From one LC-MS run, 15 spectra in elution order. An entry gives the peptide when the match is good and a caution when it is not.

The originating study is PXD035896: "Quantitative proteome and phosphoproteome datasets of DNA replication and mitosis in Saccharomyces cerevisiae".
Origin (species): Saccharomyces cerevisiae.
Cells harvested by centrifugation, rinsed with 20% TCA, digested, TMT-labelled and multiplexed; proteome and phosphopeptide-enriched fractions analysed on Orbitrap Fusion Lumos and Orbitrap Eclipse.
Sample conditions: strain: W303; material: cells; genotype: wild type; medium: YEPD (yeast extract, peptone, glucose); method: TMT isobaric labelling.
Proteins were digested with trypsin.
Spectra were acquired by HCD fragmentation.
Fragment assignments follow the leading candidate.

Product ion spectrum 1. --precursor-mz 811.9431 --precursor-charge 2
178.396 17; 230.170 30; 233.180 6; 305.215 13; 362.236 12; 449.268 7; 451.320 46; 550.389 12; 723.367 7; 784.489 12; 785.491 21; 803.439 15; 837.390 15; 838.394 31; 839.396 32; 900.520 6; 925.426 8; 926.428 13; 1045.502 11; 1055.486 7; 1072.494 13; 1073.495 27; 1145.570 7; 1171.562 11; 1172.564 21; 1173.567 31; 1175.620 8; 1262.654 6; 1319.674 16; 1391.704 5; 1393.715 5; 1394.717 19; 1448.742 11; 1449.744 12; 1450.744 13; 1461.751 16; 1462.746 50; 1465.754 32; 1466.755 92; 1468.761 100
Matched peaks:
y1 451.320
y2 550.389
y4 784.489
b1 362.236
b2 449.268
b6 837.390
cleaved tag 305.215
y4 M+1 785.491
b6 M+1 838.394
b6 M+2 839.396
Top hit: (tmtpro)-GSGSEDSFVK(tmtpro) as its M+2 isotope [very likely, 85%]

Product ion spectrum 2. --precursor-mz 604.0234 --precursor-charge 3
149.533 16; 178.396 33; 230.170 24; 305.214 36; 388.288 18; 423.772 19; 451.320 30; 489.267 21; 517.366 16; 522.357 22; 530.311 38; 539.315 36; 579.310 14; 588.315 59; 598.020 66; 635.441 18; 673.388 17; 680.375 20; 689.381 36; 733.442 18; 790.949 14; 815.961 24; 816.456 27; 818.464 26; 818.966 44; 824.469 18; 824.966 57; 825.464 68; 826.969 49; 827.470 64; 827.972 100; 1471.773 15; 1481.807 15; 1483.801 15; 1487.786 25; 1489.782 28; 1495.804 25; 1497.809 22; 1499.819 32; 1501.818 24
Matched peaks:
y1 451.320
y2 522.357
y3 635.441
b5++ 588.315
b7++ 680.375
b5-H2O++ 579.310
prec-H2O+++ 598.020
cleaved tag 305.214
Top hit: (tmtpro)-K(tmtpro)VGEDIAK(tmtpro), carrying a calcium ion in place of two protons (+37.947 Da) at an undetermined site [toss-up, 40%]

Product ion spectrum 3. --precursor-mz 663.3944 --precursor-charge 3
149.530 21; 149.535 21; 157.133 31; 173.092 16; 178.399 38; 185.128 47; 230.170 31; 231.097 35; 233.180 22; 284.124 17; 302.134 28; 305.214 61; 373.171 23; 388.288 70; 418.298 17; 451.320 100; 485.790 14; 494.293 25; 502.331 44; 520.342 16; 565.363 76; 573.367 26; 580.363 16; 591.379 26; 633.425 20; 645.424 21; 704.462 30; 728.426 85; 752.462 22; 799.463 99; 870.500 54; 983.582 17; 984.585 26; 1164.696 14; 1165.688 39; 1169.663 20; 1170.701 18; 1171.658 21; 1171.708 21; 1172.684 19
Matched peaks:
y1 451.320
y2 565.363
y3 728.426
y4 799.463
y5 870.500
y6 983.582
b2 185.128
b7-H2O++ 494.293
b9-H2O 1171.708
b9-NH3 1172.684
a2 157.133
AT internal 173.092
TE internal 231.097
ATE-H2O internal 284.124
ATE internal 302.134
ATEA internal 373.171
SK(tmtpro)-H2O internal 502.331
SK(tmtpro) internal 520.342
ASK(tmtpro)-H2O internal 573.367
ASK(tmtpro) internal 591.379
SK(tmtpro)L internal 633.425
ASK(tmtpro)L internal 704.462
cleaved tag 305.214
Top hit: IATEASK(tmtpro)LAAYNK(tmtpro) [near certain, 99%]

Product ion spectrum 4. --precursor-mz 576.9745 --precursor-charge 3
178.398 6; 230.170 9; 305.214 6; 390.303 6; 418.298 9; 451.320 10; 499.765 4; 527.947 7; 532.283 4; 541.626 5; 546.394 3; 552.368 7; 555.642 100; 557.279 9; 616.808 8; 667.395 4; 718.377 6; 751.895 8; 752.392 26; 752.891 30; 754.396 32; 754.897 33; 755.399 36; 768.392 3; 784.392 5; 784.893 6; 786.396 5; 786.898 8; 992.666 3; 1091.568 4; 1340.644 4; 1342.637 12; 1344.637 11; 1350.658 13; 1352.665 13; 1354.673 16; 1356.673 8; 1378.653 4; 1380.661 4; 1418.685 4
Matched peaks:
y1 451.320
y2 552.368
y3 667.395
b1 418.298
y4-H2O 786.396
a1 390.303
prec-CH4SO+++ 555.642
cleaved tag 305.214
Top hit: (tmtpro)-LM(ox)VFNDDTK(tmtpro) and a sodium ion in place of a proton (+21.982 Da), position not fixed by the fragments [toss-up, 40%]

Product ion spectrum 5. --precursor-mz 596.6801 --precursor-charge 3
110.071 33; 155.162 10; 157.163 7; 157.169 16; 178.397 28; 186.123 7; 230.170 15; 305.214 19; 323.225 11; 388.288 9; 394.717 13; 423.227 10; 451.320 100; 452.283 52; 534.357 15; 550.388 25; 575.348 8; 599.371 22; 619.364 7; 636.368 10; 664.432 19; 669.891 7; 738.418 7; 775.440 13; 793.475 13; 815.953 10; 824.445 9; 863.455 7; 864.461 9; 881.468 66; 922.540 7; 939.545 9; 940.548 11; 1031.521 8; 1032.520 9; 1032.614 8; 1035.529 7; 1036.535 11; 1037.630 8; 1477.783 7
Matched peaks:
y1 451.320
y2 550.388
y3 664.432
y4 793.475
b1 452.283
b3 636.368
b5 824.445
b6 881.468
b6-H2O 863.455
cleaved tag 305.214
b6-H2O M+1 864.461
Top hit: (tmtpro)-FPSTSGIENVK(tmtpro) as its M+1 isotope [near certain, 99%]

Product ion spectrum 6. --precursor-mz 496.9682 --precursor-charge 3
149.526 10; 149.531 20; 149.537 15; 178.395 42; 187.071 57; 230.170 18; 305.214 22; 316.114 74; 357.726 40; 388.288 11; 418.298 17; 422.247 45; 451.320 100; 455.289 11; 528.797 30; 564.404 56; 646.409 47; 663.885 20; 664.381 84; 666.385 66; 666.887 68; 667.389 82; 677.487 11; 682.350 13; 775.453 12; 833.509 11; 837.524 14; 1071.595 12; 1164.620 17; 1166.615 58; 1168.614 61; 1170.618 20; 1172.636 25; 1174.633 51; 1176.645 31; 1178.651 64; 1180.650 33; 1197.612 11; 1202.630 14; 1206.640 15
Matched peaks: no ion series assigned
Top hit: no reliable match

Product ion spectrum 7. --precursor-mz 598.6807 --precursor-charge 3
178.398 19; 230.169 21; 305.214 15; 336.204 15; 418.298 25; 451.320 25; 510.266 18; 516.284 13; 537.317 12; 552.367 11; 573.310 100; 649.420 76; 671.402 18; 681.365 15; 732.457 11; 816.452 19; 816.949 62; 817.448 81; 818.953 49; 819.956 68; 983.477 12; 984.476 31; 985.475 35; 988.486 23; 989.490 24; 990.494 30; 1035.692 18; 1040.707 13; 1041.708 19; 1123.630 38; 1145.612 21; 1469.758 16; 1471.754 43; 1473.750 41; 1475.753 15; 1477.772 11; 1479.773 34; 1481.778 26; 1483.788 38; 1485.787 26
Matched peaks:
y1 451.320
y2 552.367
y3 649.420
b1 418.298
b4 732.457
b7 1145.612
cleaved tag 305.214
Top hit: (tmtpro)-LQSVYIDPTK(tmtpro), carrying a sodium ion in place of a proton (+21.982 Da) at an undetermined site [toss-up, 40%]

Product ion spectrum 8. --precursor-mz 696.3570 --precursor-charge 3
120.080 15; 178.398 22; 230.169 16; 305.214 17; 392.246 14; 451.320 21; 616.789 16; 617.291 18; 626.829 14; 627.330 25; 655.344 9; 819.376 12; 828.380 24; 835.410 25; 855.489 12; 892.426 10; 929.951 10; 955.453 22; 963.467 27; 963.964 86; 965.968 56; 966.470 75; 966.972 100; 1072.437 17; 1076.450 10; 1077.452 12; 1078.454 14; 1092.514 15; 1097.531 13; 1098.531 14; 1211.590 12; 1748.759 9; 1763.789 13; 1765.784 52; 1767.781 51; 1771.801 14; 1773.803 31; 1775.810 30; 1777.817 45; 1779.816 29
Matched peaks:
y1 451.320
y4 855.489
y7++ 626.829
b1 392.246
b5 835.410
F immonium 120.080
cleaved tag 305.214
Top hit: (tmtpro)-SQAEDLFDQFEK(tmtpro) + a sodium ion in place of a proton (+21.982 Da) (site open) [toss-up, 40%]

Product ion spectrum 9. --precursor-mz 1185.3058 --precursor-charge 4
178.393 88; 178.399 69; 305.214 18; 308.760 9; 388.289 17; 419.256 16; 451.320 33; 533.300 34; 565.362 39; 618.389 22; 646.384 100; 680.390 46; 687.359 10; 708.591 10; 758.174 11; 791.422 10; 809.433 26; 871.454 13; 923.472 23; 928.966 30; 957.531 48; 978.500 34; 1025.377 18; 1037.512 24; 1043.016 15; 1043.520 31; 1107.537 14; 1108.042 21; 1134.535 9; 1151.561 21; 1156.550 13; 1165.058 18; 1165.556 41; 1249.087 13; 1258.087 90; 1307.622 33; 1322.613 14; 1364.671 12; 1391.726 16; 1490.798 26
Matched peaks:
y1 451.320
y2 565.362
y3 680.390
y4 809.433
y5 923.472
y6 1037.512
y7 1151.561
y9 1322.613
b1 419.256
b2 533.300
b3 646.384
b6 957.531
b9 1391.726
b10 1490.798
b12++ 871.454
b13++ 928.966
b14++ 978.500
b15++ 1043.016
b16++ 1107.537
b17++ 1165.058
b19++ 1258.087
b20++ 1307.622
y4-H2O 791.422
y7-NH3 1134.535
b17-NH3++ 1156.550
b19-H2O++ 1249.087
a3 618.389
cleaved tag 305.214
b15++ M+1 1043.520
b16++ M+1 1108.042
b17++ M+1 1165.556
Top hit: (tmtpro)-NNIPVDWTFVHNDVEEDADVINTDENNGNNNNEDNK(tmtpro) as its M+2 isotope [very likely, 85%]; (tmtpro)-NNIPVDWTFVHNDVEEDADVINTDENN(deam)GNNNNEDNK(tmtpro) as its M+1 isotope [long shot, 10%]

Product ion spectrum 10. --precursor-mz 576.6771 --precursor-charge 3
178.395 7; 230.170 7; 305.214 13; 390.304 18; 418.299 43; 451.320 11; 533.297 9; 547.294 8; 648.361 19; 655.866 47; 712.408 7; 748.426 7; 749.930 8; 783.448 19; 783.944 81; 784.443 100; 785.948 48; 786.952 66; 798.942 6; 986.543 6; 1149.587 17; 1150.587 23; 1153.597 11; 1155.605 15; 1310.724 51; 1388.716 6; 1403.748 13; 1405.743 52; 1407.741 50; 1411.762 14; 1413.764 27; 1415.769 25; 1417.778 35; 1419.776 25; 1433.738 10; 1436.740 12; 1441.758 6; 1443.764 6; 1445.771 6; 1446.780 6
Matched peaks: no ion series assigned
Top hit: unassigned

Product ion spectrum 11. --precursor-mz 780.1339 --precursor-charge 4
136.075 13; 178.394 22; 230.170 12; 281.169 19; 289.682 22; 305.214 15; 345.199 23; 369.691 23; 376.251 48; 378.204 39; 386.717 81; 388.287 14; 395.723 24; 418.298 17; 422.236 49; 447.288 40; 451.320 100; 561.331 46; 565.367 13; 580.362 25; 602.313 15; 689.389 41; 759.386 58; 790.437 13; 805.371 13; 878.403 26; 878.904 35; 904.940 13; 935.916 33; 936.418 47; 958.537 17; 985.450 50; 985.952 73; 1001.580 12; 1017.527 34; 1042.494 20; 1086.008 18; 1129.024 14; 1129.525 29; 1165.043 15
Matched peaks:
y1 451.320
y2 580.362
y12++ 878.403
y13++ 935.916
y14++ 985.450
y17++ 1129.024
b1 376.251
b2 447.288
b3 561.331
b4 689.389
b5 790.437
b8-H2O 1017.527
Y immonium 136.075
cleaved tag 305.214
y12++ M+1 878.904
y13++ M+1 936.418
y14++ M+1 985.952
y17++ M+1 1129.525
Top hit: (tmtpro)-AANQTASSIVDFYNAIGDDEEEK(tmtpro) and a sodium ion in place of a proton (+21.982 Da), position not fixed by the fragments [very likely, 90%]

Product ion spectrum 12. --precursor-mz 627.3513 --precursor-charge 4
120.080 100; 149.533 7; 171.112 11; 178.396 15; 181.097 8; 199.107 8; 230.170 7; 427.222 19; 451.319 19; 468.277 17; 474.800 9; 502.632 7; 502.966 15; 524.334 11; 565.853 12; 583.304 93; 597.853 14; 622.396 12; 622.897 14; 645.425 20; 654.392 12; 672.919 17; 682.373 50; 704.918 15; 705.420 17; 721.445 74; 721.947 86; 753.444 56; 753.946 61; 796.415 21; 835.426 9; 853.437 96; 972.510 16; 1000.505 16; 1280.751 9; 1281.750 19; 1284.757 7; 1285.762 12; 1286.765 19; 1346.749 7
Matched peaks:
y1 451.319
y3 645.425
y5++ 474.800
y6++ 524.334
y7++ 597.853
y8++ 654.392
y9++ 704.918
y10++ 753.444
y10+++ 502.632
b1 468.277
b2 583.304
b3 682.373
b4 796.415
b5 853.437
b6 1000.505
y7-CH4SO++ 565.853
y8-CH4SO++ 622.396
y9-CH4SO++ 672.919
y10-CH4SO++ 721.445
b5-H2O 835.426
a6 972.510
PT-CO internal 171.112
PT-H2O internal 181.097
PT internal 199.107
F immonium 120.080
y10+++ M+1 502.966
y8-CH4SO++ M+1 622.897
y9++ M+1 705.420
y10-CH4SO++ M+1 721.947
y10++ M+1 753.946
Top hit: (tmtpro)-YDVNGFPTLM(ox)VFRPPK(tmtpro) as its M+1 isotope [near certain, 99%]

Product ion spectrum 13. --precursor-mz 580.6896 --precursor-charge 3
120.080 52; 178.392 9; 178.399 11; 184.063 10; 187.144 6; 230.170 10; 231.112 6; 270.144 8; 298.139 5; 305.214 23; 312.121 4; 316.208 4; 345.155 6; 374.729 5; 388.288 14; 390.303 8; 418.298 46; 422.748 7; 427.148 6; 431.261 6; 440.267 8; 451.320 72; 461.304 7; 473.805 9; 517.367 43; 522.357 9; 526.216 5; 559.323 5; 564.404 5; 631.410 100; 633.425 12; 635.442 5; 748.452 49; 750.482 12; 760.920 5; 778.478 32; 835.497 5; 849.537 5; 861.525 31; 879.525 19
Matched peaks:
y1 451.320
y2 564.404
y3 633.425
y4 748.452
y4++ 374.729
b1 418.298
b2 517.367
b3 631.410
b4 778.478
b5 879.525
a1 390.303
a4 750.482
LDS(-h2o) internal 298.139
F immonium 120.080
cleaved tag 305.214
Top hit: (tmtpro)-LVNFTLDS(-h2o)LK(tmtpro) [very likely, 85%]; (tmtpro)-LVNFTLD(-h2o)SLK(tmtpro) [long shot, 5%]

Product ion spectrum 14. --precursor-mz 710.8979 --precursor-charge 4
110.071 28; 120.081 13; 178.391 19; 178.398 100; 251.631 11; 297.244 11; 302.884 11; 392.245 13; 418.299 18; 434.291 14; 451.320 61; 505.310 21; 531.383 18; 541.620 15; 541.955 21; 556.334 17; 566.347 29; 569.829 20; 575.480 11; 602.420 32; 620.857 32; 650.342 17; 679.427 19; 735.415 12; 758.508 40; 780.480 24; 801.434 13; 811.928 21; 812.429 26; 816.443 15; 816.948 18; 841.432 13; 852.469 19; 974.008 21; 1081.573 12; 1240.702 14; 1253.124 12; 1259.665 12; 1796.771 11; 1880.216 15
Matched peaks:
y1 451.320
y2 566.347
y3 679.427
y4 780.480
y8 1240.702
y8++ 620.857
y11++ 816.443
b1 418.299
b2 531.383
b3 602.420
b5 758.508
b7++ 505.310
b8++ 569.829
b17++ 1081.573
y1-NH3 434.291
H immonium 110.071
y11++ M+1 816.948
Top hit: (tmtpro)-ILAVGHNEAYLDPVELTLDK(tmtpro), carrying a sodium ion in place of a proton (+21.982 Da) at an undetermined site [very likely, 90%]

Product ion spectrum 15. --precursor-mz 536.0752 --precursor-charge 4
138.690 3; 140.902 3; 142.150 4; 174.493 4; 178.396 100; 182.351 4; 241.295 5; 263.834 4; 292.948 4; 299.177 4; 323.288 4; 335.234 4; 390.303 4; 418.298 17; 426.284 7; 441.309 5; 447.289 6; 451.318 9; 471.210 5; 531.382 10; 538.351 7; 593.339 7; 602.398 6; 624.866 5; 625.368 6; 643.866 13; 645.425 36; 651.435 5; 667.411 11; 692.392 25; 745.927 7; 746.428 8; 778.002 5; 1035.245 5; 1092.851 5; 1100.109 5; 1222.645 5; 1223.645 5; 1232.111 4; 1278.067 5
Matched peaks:
y1 451.318
y2 538.351
y3 651.435
y8++ 593.339
y9++ 643.866
y10++ 692.392
b1 418.298
b2 531.382
b3 645.425
a1 390.303
Top hit: (tmtpro)-LLNLPTGVNLELSK(tmtpro) with a sodium ion in place of a proton (+21.982 Da) (unlocalised) [very likely, 90%]